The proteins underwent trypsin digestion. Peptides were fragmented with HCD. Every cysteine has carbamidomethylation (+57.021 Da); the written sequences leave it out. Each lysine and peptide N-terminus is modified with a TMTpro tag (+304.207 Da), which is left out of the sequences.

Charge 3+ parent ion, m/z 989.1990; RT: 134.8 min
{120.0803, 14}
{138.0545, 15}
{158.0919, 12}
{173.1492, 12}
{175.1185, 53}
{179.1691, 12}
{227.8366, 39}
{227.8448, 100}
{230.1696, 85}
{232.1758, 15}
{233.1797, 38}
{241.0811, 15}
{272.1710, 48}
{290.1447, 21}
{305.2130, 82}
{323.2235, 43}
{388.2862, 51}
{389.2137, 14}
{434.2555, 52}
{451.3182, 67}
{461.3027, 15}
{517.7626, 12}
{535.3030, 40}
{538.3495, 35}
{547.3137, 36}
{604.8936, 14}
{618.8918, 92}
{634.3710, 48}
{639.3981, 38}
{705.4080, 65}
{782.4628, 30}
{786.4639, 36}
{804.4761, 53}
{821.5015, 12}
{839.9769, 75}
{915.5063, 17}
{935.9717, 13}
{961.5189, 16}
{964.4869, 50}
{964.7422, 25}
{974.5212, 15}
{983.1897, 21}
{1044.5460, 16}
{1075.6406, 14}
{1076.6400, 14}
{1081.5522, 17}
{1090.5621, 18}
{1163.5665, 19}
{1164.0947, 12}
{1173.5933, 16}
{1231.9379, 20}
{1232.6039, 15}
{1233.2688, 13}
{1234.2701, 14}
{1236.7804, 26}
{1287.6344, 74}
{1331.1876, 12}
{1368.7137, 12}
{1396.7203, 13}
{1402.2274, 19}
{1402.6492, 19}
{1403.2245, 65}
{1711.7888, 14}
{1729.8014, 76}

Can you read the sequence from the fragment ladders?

The precursor ion at m/z 989.1990 carries charge 3+, so its neutral mass is 2964.575 Da.

y-ion series, C-terminus onward, starting at 19.018 (water plus a proton):
y1 451.3182: +432.3004 = K(+304.21)
y2 538.3495: +87.0313 = S
y3 639.3981: +101.0486 = T
y4 786.4639: +147.0658 = F
y5 915.5063: +129.0424 = E
y6 1044.5460: +129.0397 = E
y7 1173.5933: +129.0473 = E
y8 1287.6344: +114.0411 = N
y9 1402.6492: +115.0148 = tentatively D
y? 1729.8014: +327.1522 = an unread stretch
MH+ exceeds the last y ion by 1235.78, corresponding to an unread stretch

In the b series, reading runs from the N-terminus and begins at a proton (1.007):
b1 434.2555: +433.2482 = E with the terminal +304.21
b2 535.3030: +101.0475 = T
b3 634.3710: +99.0680 = V
b4 705.4080: +71.0370 = A
b5 804.4761: +99.0681 = V
b6 1236.7804: +432.3043 = K(+304.21)

Putting the steps together: ETVAVK<327.1522><115.0148>NEEEFTSK. This is not a full sequence.

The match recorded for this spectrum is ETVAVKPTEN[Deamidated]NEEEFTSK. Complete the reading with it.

327.1522 = PTE (calculated 327.143)
115.0148 = N[Deamidated] (calculated 115.027)
The peptide's calculated mass is 2964.575 Da.

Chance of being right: 95%
What each peak is: 120.0803 immonium F; 305.2130 intact tag; 434.2555 b1; 451.3182 y1; 535.3030 b2; 538.3495 y2; 618.8918 b6^2; 634.3710 b3; 639.3981 y3; 705.4080 b4; 782.4628 b9^2; 786.4639 y4; 804.4761 b5; 839.9769 b10^2; 915.5063 y5; 961.5189 b12^2; 983.1897 precursor-18^3; 1044.5460 y6; 1081.5522 y13^2; 1090.5621 b14^2; 1164.0947 b15^2; 1173.5933 y7; 1236.7804 b6; 1287.6344 y8; 1402.6492 y9; 1711.7888 y12-18; 1729.8014 y12